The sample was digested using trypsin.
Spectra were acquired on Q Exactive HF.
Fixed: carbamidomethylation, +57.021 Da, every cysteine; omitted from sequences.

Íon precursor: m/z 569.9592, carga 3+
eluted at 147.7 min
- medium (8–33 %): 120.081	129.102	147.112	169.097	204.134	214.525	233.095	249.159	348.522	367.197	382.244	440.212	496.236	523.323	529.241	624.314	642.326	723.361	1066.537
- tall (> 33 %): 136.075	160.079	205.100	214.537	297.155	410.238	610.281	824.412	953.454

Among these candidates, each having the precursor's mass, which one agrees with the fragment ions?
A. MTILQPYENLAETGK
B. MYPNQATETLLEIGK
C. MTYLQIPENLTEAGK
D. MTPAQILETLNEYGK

Result: D, MTPAQILETLNEYGK.

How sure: 99%
Assigned peaks: y1-H2O 129.10 | Imm-Y 136.08 | y1 147.11 | internal PA 169.10 | y2 204.13 | a2 205.10 | b2 233.10 | internal PAQ 297.16 | y3 367.20 | internal PAQI 410.24 | y4 496.24 | internal PAQIL 523.32 | b5 529.24 | y5 610.28 | b6-H2O 624.31 | b6 642.33 | y6 723.36 | y7 824.41 | y8 953.45 | y9 1066.54